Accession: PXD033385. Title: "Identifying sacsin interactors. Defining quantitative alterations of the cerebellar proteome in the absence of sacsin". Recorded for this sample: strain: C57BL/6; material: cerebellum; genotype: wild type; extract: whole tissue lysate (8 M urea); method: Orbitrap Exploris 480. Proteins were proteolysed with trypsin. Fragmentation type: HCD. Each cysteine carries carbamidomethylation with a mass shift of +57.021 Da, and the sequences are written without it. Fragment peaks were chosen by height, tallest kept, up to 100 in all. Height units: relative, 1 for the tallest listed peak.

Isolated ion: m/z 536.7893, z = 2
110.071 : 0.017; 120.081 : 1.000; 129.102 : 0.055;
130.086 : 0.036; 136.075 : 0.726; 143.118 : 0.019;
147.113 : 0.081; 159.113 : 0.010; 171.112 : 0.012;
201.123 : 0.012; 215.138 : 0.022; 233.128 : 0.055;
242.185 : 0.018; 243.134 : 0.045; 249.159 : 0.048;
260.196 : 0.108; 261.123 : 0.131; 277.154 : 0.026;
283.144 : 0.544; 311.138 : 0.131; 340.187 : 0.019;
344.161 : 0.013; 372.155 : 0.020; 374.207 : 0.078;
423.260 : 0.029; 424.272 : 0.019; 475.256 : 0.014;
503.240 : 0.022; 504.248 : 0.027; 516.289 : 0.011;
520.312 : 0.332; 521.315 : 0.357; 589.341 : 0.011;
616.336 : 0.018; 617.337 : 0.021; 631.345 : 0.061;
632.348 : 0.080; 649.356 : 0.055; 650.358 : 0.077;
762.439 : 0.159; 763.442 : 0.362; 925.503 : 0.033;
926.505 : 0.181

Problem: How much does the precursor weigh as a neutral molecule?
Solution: The value is 1071.564 Da, the product of (m/z − 1.00728) and 2.

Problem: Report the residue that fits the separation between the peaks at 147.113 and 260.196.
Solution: The separation is 113.083, consistent with leucine or isoleucine (L/I) at residue mass 113.084.

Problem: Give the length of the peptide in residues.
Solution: Number of residues: 8.

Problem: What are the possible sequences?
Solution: FYLEPYLK (0.99)

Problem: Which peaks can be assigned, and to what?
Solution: Imm-F 120.081 | y1-H2O 129.102 | y1-NH3 130.086 | Imm-Y 136.075 | y1 147.113 | int LE-CO 215.138 | int PY-CO 233.128 | y2-H2O 242.185 | int LE 243.134 | int YL-CO 249.159 | y2 260.196 | int PY 261.123 | int YL 277.154 | a2 283.144 | b2 311.138 | int LEP 340.187 | int PYL 374.207 | y3 423.260 | y4 520.312 | y5-H2O 631.345 | y5 649.356 | y6 762.439 | y7 925.503

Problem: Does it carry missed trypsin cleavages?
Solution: Zero.

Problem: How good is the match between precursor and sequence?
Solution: The theoretical value, m/z 536.7893, yields a relative error of 0.0 ppm.

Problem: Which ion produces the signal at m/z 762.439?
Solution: The peak at m/z 762.439 is y6: the last 6 residues (LEPYLK), charge 1+.

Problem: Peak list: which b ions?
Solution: b2.